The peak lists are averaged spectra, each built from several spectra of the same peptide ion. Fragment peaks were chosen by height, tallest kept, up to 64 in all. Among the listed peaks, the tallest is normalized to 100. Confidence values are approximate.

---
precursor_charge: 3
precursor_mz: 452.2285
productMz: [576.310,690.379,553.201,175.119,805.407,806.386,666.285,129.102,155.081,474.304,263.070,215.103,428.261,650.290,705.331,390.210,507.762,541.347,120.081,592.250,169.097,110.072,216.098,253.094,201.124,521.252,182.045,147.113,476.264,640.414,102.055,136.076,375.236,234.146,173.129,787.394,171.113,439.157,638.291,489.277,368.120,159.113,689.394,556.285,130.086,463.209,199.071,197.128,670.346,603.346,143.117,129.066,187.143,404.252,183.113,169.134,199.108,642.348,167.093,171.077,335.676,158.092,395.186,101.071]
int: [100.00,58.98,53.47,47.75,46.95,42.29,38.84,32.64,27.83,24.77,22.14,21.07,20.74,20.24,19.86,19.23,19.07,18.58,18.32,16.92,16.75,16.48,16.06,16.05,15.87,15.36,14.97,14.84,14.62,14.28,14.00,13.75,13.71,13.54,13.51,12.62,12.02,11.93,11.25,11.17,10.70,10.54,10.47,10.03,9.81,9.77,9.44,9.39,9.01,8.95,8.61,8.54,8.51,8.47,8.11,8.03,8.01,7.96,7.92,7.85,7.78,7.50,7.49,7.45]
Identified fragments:
m/z 101.07: Imm-Q
m/z 110.07: Imm-H
m/z 158.09: y1-NH3
m/z 175.12: y1
m/z 253.09: b2
m/z 368.12: b3
m/z 390.21: y3
m/z 439.16: b4
m/z 489.28: y4
m/z 553.20: b5
m/z 576.31: y5
m/z 638.29: a6
m/z 666.29: b6
m/z 689.39: y6
ID: DHDANIISVSQR, probability 99%
Modified residues: none
Calculated monoisotopic mass: 1353.6637 Da
Share of listed intensity explained: 31%
Bonds covered: 9 of 11
Protein: Glycerol kinase (glpK, P0A6F3)
Residues: 23-34
Species: Escherichia coli
Residues whose order the peaks leave open: D1-H2, S10-Q11

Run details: This sample is of Escherichia coli origin. The method of fragmentation was HCD.